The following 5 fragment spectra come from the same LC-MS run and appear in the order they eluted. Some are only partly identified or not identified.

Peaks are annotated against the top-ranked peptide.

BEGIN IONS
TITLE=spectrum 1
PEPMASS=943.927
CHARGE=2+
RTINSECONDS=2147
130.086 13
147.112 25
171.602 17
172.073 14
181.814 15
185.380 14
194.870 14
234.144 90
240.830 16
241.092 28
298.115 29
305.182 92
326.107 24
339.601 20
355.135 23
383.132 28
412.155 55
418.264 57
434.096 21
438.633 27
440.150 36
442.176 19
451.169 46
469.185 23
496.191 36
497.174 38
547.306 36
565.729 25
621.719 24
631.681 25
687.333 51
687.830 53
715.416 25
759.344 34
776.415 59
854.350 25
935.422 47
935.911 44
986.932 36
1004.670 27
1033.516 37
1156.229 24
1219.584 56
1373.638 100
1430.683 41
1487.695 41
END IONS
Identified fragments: nothing assigned
Proposed peptides: not identified

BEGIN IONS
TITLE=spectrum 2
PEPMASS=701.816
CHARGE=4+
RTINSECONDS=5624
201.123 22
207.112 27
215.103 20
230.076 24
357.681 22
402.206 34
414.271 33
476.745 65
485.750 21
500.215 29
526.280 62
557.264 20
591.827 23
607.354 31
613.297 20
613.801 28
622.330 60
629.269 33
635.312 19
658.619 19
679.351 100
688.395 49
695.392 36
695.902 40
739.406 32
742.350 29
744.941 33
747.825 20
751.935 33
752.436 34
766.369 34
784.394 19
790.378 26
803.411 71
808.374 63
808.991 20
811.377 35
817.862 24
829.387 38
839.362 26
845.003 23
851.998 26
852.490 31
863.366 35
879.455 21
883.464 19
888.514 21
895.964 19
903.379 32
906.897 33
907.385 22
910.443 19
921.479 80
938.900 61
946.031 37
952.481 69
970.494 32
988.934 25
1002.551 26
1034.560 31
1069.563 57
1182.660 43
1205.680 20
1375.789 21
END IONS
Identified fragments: 635.312 = y5; 803.411 = y7; 402.206 = y7^2; 903.379 = y15^2; 938.900 = y16^2; 629.269 = b5; 742.350 = b6; 829.387 = b7; 747.825 = b13^2; 863.366 = b15^2; 739.406 = y7-CH4SO; 906.897 = y16-CH4SO^2; 811.377 = b7-H2O; 910.443 = b8-H2O; 207.112 = a2
Proposed peptides:
1) AYHEQLSVAEITNAC[Carbamidomethyl]FEPANQM[Oxidation]VK with a potassium ion in place of a proton (+37.956 Da); the site is not settled 0.35

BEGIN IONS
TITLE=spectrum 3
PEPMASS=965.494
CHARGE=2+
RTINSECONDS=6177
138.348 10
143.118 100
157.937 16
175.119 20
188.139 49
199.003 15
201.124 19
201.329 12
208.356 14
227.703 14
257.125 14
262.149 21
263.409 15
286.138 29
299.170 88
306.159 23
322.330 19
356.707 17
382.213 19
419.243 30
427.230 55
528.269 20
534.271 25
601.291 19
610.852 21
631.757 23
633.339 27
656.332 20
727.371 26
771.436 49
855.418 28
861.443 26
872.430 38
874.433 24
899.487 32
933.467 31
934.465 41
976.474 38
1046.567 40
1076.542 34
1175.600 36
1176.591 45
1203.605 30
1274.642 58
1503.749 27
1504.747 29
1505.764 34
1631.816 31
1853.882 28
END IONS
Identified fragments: 175.119 = y1; 306.159 = y2; 419.243 = y3; 534.271 = y4; 633.339 = y5; 861.443 = y7; 976.474 = y8; 1203.605 = y10; 1274.642 = y11; 1503.749 = y13; 1631.816 = y14; 299.170 = b2; 427.230 = b3; 656.332 = b5; 727.371 = b6; 143.118 = a1; 257.125 = internal QQ; 1504.747 = y13+i
Proposed peptides:
1) [Carbamidomethyl]-LQQTQAQVDEVVDIMR 0.75

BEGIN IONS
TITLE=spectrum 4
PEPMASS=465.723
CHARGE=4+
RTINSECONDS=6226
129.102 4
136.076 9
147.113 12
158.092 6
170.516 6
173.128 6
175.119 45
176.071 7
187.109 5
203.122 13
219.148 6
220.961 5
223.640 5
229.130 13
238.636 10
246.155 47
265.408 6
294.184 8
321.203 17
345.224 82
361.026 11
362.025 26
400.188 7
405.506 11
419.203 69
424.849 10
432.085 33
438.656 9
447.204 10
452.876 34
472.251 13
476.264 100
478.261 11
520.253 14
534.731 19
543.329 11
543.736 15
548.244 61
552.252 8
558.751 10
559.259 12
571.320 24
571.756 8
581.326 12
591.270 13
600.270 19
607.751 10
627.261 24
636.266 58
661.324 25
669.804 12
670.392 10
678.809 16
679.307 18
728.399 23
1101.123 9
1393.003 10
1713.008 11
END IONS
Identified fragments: 175.119 = y1; 246.155 = y2; 345.224 = y3; 476.264 = y4; 238.636 = y4^2; 543.736 = y10^2; 419.203 = b3; 548.244 = b4; 661.324 = b5; 607.751 = b10^2; 636.266 = b11^2; 158.092 = y1-NH3; 229.130 = y2-NH3; 534.731 = y10-H2O^2; 591.270 = y11-H2O^2; 627.261 = b11-H2O^2; 520.253 = a4
Proposed peptides:
1) RFDEILEASDGIMVAR with a potassium ion in place of a proton (+37.956 Da) (unlocalised) 0.90

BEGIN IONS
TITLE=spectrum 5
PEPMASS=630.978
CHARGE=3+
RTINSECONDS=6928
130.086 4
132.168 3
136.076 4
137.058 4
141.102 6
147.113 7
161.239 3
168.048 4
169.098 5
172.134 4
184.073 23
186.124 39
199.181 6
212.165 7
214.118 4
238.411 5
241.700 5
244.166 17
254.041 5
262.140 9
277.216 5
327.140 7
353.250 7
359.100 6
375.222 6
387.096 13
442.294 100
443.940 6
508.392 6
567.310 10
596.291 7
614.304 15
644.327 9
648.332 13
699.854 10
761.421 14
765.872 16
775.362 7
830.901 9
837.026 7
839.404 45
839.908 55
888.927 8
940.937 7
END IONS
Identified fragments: 147.113 = y1; 244.166 = y2; 567.310 = y5; 765.872 = y14^2; 839.404 = y15^2; 888.927 = y16^2; 214.118 = b2; 130.086 = y1-NH3; 830.901 = y15-NH3^2; 186.124 = a2; 839.908 = y15^2+i
Proposed peptides:
1) NVFDEAILAALEPPEPK plus a calcium ion in place of two protons (+37.947 Da), site not determined 0.25

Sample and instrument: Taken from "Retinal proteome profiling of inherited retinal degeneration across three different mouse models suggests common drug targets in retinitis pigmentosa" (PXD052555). Species sampled: Mus musculus. Retinal proteomes of inherited retinal degeneration mouse models were compared with age- and sex-matched wild-type mice to find shared disease pathways and possible drug targets in retinitis pigmentosa. This set holds the rd10 cohort reared in darkness to postnatal day 28, then moved to cyclic light and sampled at postnatal day 38, with 6 rd10 and 6 wild-type retinas analysed by data-dependent acquisition. Recorded for this sample: material: retina; genotype: wild type; health: healthy; time: postnatal day 38; setting: dark rearing to postnatal day 28, then cyclic light rearing for 9 days; sex: female. Digestion was done with trypsin. MS instrument: Q Exactive | fragmentation: HCD.